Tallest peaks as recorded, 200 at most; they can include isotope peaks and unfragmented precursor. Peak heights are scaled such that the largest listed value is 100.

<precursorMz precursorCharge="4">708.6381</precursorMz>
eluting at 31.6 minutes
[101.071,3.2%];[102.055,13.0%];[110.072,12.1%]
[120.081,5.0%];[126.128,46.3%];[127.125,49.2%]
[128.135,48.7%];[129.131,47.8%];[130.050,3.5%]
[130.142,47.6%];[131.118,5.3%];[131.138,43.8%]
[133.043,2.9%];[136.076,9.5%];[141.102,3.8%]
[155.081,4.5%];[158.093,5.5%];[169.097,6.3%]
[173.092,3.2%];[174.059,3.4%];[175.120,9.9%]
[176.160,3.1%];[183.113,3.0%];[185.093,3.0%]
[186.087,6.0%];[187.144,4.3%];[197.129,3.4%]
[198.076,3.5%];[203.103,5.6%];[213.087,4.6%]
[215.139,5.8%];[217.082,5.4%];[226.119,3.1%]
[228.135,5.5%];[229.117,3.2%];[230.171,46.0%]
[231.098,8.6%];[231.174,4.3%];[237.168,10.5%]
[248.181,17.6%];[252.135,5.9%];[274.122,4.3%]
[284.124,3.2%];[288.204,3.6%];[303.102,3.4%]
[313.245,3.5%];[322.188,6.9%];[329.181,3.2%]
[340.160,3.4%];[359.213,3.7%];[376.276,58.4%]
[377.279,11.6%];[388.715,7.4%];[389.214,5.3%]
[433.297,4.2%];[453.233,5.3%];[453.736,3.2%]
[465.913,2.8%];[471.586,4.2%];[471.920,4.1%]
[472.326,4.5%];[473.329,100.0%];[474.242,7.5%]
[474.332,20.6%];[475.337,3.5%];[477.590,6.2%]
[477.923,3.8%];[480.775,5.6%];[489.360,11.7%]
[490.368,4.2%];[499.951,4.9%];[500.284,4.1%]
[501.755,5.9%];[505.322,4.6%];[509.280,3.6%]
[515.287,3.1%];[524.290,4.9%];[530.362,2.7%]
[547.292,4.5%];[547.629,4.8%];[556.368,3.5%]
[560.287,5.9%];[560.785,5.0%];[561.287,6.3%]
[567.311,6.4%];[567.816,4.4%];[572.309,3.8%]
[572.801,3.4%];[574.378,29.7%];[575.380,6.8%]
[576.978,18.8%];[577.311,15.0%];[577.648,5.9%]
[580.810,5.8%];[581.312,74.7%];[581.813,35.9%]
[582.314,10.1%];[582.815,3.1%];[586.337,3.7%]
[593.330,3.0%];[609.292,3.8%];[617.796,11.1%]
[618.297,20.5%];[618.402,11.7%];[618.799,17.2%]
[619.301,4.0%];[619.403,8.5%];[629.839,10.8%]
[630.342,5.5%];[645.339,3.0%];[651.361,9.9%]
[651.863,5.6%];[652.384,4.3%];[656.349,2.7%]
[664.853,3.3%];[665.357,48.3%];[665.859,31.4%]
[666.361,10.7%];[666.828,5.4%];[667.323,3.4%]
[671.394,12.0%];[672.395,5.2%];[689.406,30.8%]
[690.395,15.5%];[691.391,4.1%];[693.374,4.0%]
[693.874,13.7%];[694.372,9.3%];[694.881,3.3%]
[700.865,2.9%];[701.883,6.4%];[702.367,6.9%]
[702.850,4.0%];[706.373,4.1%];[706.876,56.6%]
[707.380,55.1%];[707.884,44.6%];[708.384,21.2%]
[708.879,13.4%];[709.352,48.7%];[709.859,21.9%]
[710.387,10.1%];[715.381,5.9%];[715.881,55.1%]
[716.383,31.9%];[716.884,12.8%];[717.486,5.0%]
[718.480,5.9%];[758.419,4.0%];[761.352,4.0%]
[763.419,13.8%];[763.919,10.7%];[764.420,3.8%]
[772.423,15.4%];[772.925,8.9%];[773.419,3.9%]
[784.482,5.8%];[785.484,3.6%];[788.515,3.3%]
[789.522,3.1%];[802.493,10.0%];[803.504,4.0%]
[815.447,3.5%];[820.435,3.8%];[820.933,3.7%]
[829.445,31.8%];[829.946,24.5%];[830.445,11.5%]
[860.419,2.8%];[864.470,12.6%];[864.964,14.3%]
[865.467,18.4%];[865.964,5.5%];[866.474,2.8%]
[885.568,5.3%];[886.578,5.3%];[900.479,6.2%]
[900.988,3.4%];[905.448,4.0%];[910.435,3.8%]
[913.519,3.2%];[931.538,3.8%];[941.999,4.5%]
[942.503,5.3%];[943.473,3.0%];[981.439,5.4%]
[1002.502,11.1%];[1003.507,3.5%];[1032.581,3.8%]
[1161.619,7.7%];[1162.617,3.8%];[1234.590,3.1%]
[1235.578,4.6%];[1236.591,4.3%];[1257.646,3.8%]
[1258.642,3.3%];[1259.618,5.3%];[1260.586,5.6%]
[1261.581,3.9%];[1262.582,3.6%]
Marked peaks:
ion	m/z
y1	376.276
y2	473.329
y2++	237.168
y3	574.378
y4	689.406
y5	802.493
y6	931.538
y7	1032.581
b1	359.213
b2	474.242
b4++	480.775
b5++	524.290
b6	1161.619
b6++	581.312
b7++	629.839
b8++	665.357
b9++	715.881
b10++	772.423
b11++	829.445
b13++	900.479
y3-H2O	556.368
y4-H2O	671.394
y5-H2O	784.482
y6-H2O	913.519
b5-H2O++	515.287
b6-H2O++	572.309
b6-NH3++	572.801
b8-H2O++	656.349
b9-H2O++	706.876
b10-H2O++	763.419
b11-H2O++	820.435
b14-H2O++	941.999
internal-PA-CO	141.102
internal-AT-H2O	155.081
internal-NA-CO	158.093
internal-PA	169.097
internal-AT	173.092
internal-NA	186.087
internal-TI-CO	187.144
internal-TI-H2O	197.129
internal-TE-CO	203.103
internal-TE-H2O	213.087
internal-TI	215.139
internal-ES	217.082
internal-IN	228.135
internal-LD	229.117
internal-TE	231.098
internal-TIN	329.181
imm(E)	102.055
cleaved tag	230.171
reporter ion	126.128
reporter ion	127.125
reporter ion	128.135
reporter ion	129.131
reporter ion	130.142
reporter ion	131.138
cleaved tag isotope	231.174
y1 isotope	377.279
y2 isotope	474.332
y2 2nd isotope	475.337
y3 isotope	575.380
b6++ isotope	581.813
b6++ 2nd isotope	582.314
b6++ 3rd isotope	582.815
b7++ isotope	630.342
b8++ isotope	665.859
b8++ 2nd isotope	666.361
y4-H2O isotope	672.395
b9-H2O++ isotope	707.380
b9-H2O++ 2nd isotope	707.884
b9-H2O++ 3rd isotope	708.384
b9++ isotope	716.383
b9++ 2nd isotope	716.884
b10-H2O++ isotope	763.919
b10-H2O++ 2nd isotope	764.420
b10++ isotope	772.925
y5-H2O isotope	785.484
y5 isotope	803.504
b11-H2O++ isotope	820.933
b11++ isotope	829.946
b11++ 2nd isotope	830.445
b13++ isotope	900.988
b14-H2O++ isotope	942.503
b6 isotope	1162.617
Top candidate: (tmt)-EDK(tmt)ESNPATINAATELDTPK(tmt)
How sure: high, 99%
Mods: a TMT 6/10/11-plex tag on the N-terminus, a TMT 6/10/11-plex tag on K3 and a TMT 6/10/11-plex tag on K20 | Formula: C113[13C]12H206N27[15N]3O43 | Theoretical neutral mass: 2830.5169 Da | Explained intensity: 66% | Backbone bonds with an ion: 17 of 19 | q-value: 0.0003 | From protein: Tenascin (TNC, P24821) | Stretches of unproven order: K3-E4

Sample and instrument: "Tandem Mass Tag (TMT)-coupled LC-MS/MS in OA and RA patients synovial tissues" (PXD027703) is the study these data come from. The origin of the sample is Homo sapiens. Conditions of this sample: run type: fraction series; material: synovial tissue; mixed groups: rheumatoid arthritis pools and osteoarthritis pools; extract: high pH reversed-phase peptide fraction. Digestion: trypsin. The fragmentation method was HCD, and the measurements were made on Q Exactive.